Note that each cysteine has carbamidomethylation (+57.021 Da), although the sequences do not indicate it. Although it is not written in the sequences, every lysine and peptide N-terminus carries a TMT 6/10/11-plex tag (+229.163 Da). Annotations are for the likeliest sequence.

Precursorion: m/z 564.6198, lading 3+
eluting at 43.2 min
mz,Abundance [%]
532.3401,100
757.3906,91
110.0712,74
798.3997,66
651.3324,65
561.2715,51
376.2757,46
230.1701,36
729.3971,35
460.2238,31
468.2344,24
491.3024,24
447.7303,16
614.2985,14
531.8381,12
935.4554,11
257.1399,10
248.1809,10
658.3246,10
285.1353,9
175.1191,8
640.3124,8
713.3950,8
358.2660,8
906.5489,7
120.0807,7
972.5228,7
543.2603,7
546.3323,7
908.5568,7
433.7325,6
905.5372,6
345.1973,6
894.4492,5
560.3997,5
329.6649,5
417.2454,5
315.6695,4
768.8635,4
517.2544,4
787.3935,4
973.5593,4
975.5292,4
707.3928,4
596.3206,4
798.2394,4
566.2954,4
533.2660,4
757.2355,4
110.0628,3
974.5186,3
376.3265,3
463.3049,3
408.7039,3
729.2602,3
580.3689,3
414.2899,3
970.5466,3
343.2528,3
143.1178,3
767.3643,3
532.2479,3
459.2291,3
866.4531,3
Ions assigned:
376.2757: y1
491.3024: y2
651.3324: y3
798.3997: y4
935.4554: y5
468.2344: y5(2+)
566.2954: y7(2+)
345.1973: b1
460.2238: b2
561.2715: b3
658.3246: b4
757.3906: b5
894.4492: b6
447.7303: b6(2+)
358.2660: y1-18
459.2291: y5-18(2+)
543.2603: b3-18
640.3124: b4-18
729.3971: a5
866.4531: a6
257.1399: internal HF-28
285.1353: internal HF
110.0712: imm H
120.0807: imm F
230.1701: tag ion
Possible sequences:
- DDTPVHFCDK 0.99
Matched intensity: 69%; Backbone bonds with an ion: 9 of 9; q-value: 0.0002

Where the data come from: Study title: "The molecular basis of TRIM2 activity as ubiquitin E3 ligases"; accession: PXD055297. Species listed for the study: Homo sapiens and Mus musculus. The digest was prepared with trypsin. These are HCD spectra.